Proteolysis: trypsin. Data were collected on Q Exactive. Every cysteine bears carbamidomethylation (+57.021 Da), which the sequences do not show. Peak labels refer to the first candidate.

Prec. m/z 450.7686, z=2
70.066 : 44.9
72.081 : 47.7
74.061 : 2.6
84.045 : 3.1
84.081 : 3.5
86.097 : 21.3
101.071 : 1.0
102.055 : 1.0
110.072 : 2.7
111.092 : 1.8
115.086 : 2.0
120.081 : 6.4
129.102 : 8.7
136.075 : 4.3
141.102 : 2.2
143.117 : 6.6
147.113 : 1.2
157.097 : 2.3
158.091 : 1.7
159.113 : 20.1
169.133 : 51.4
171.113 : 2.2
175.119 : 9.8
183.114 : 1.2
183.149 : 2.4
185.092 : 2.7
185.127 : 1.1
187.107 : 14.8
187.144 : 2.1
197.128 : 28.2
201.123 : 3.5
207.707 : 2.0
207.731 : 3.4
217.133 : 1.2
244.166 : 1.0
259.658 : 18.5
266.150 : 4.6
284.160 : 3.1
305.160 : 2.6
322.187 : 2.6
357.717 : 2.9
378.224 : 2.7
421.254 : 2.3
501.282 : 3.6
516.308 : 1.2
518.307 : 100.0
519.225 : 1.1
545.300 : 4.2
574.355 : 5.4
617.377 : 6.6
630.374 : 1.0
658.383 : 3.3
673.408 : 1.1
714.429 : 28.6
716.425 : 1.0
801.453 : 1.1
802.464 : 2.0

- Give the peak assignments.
  - imm(P), 70.066
- imm(V), 72.081
- imm(F), 120.081
- internal SP-CO, 157.097
- y1-NH3, 158.091
- a2, 159.113
- internal PV-CO, 169.133
- y1, 175.119
- internal SP, 185.092
- b2, 187.107
- internal PV, 197.128
- y4^2, 259.658
- b3-H2O, 266.150
- b3, 284.160
- y2-NH3, 305.160
- y2, 322.187
- y6^2, 357.717
- y3, 421.254
- y4-NH3, 501.282
- y4, 518.307
- y5, 617.377
- y6, 714.429
- y7, 801.453

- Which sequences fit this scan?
  #1 VSPVPVFR (99%)

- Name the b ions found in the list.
  b2 and b3.

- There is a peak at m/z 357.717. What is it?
  The peak at m/z 357.717 is the ion y6^2, which here means the last 6 residues (PVPVFR), charge 2+.